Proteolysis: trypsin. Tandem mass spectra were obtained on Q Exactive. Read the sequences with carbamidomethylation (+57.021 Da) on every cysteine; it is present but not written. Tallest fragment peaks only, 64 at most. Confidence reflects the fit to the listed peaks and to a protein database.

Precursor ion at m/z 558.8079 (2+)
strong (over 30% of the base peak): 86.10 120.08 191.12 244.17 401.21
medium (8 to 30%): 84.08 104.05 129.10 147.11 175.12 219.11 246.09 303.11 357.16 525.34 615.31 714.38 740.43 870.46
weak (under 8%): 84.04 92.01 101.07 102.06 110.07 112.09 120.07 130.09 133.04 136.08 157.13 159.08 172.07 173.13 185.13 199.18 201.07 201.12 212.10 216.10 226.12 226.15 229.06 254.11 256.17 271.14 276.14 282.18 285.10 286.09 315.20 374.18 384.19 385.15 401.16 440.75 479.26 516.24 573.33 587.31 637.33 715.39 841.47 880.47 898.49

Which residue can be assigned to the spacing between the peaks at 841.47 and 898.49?
The match is glycine (G): gap 57.02, residue mass 57.02.

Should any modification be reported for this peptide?
No modification to report.

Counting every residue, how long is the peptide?
Residues: 12.

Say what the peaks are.
147.11 y1 +K
244.17 y2 +P
315.20 y3 +A
525.34 y5 +PL
740.43 y8 +GSA
841.47 y9 +T
898.49 y10 +G
219.11 b2 +FA
276.14 b3 +G
129.10 y1-H2O
130.09 y1-NH3
226.15 y2-H2O
880.47 y10-H2O
440.75 y10-H2O++
191.12 a2
157.13 int(LA-CO)
159.08 int(GT)
185.13 int(LA)
216.10 int(GTG)
282.18 int(APL)
84.08 immonium K-NH3
86.10 immonium L/I
120.08 immonium F

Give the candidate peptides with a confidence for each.
FAGTGSAPLAPK (99%)

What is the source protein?
AMP-dependent synthetase/ligase domain-containing protein (PANT1444_LOCUS4077, A0A7S0E5H2), residues 45 to 56 (not unique: other genes encoding it, 1).

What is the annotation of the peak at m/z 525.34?
The peak at m/z 525.34 comes from y5, that is, the last 5 residues (PLAPK), charge 1+.

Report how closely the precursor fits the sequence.
That is an error of +3.3 ppm, since the calculated m/z is 558.8060.